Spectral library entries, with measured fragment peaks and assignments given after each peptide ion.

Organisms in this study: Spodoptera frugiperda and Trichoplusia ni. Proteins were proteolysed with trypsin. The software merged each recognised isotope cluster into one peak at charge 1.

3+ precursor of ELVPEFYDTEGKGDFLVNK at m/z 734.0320
BEGIN PEAKS
120.0813 : 1 <Imm-F>
129.1024 : 3 <y1-H2O>
147.1134 : 1 <y1>
164.0320 : 1
169.1337 : 2
170.8075 : 1
178.2360 : 4
184.0711 : 1
197.1285 : 5
199.1066 : 3
200.4770 : 1
202.0821 : 9
215.1392 : 24 <a2>
225.1232 : 3 <b2-H2O>
226.1190 : 2
227.1035 : 11
243.1339 : 22 <b2>
244.1316 : 2 <y2-NH3>
261.1553 : 10 <y2>
269.1622 : 5
287.1730 : 5
288.2041 : 5
297.1562 : 19 <internal EGK-H2O>
315.1666 : 25 <internal EGK>
344.1948 : 2
360.2249 : 2 <y3>
372.1874 : 2 <internal EGKG>
374.1725 : 5 <internal PEF>
386.2038 : 9
443.2629 : 2
509.2418 : 2
527.2600 : 7
556.3455 : 2
620.2932 : 2
620.6367 : 5
640.3414 : 5
652.2593 : 3 <internal PEFYD>
693.4086 : 2
698.7495 : 1
739.4144 : 2
792.4200 : 3 <y7>
816.9015 : 5 <y14 2+>
817.4103 : 7 <y14 2+ isotope>
821.4695 : 2
881.4274 : 2 <y15 2+>
882.4310 : 2
886.4835 : 14
921.4614 : 2
977.5396 : 2 <y9>
1082.6021 : 100
1153.6375 : 22
1207.6396 : 2 <y11>
1285.8513 : 2
1322.6678 : 3 <y12>
1485.7112 : 2 <y13>
1707.4272 : 2
1858.9012 : 28 <y16>
1871.4873 : 1
END PEAKS
Probability: 99%

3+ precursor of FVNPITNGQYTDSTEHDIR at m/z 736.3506
BEGIN PEAKS
120.0810 : 67 <Imm-F>
136.0758 : 9 <Imm-Y>
147.1128 : 3
175.1191 : 13 <y1>
183.1495 : 30 <internal PI-CO>
211.1442 : 13 <internal PI>
212.1035 : 4 <internal NP>
214.1183 : 4 <internal VN>
216.0983 : 5 <internal TN>
219.1494 : 100 <a2>
247.1445 : 39 <b2>
288.2032 : 79 <y2>
291.1341 : 4
294.1815 : 3 <internal PIT-H2O>
308.1616 : 11
312.1919 : 8 <internal PIT>
325.1870 : 14 <internal NPI>
361.1882 : 23 <b3>
384.1527 : 3
403.2320 : 11 <y3>
426.2364 : 4 <internal NPIT>
429.2116 : 4 <y7 2+>
477.6946 : 3
537.2487 : 5 <y9 2+>
540.2880 : 27 <y4>
611.3006 : 3
616.6292 : 12
669.3344 : 14 <y5>
674.2914 : 3 <y11-NH3 2+>
702.3168 : 3 <y12-H2O 2+>
751.3283 : 3
770.3823 : 11 <y6>
800.8549 : 3
809.8631 : 4 <y14-H2O 2+>
810.3463 : 12 <y14-NH3 2+>
810.8584 : 8
846.4279 : 3
857.4116 : 53 <y7>
875.4164 : 5 <y15 2+>
889.9346 : 8
916.4104 : 3
972.4378 : 67 <y8>
1004.4734 : 3
1073.4889 : 74 <y9>
1136.8926 : 3
1236.5541 : 83 <y10>
1248.4801 : 3
1349.5343 : 4
1364.6021 : 9 <y11>
1365.6223 : 4
1421.6322 : 21 <y12>
1421.6499 : 14
1535.6656 : 10 <y13>
1535.6812 : 17
1559.6534 : 4
1636.7208 : 53 <y14>
1636.7377 : 22
1638.6926 : 9
1750.8138 : 10
1779.8926 : 11
1829.8387 : 29 <y16-NH3>
1846.8560 : 72 <y16>
1886.4506 : 3
1960.8910 : 13 <y17>
END PEAKS
Probability: 99%